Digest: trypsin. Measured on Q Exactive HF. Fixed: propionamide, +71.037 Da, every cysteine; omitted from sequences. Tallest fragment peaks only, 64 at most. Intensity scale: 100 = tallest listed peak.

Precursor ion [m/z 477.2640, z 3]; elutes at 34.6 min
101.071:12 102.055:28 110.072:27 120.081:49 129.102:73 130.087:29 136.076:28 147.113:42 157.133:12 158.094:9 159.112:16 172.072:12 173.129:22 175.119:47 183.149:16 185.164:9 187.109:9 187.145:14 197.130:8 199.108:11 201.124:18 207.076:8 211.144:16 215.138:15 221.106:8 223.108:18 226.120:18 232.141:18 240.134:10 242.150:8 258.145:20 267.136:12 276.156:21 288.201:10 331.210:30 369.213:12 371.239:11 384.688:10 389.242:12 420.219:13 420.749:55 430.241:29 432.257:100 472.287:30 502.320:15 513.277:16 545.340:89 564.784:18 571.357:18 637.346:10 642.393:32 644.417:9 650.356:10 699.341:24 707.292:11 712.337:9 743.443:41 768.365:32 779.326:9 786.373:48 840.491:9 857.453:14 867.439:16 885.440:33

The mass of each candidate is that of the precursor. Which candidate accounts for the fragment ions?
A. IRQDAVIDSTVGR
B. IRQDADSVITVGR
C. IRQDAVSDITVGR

B. In terms of matched b and y ions, the counts are 5 for A, 10 for B and 7 for C.

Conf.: confident, 99%
Fragment matches: y1 at 175.119; y2 at 232.141; y3 at 331.210; y4 at 432.257; y5 at 545.340; y6 at 644.417; b4 at 513.277; b6 at 699.341; b7 at 786.373; b8 at 885.440; y1-NH3 at 158.094; b7-H2O at 768.365; b7-H2O^2 at 384.688; b8-H2O at 867.439; a8 at 857.453; internal-TVG-H2O at 240.134; internal-TVG at 258.145; Imm-Q at 101.071
Further peaks fit a co-eluting peptide: LPTAVTPVR [z=2] - b2 at 211.144; y3 at 371.239; y4 at 472.287; y5 at 571.357; y6 at 642.393; y7 at 743.443; y8 at 840.491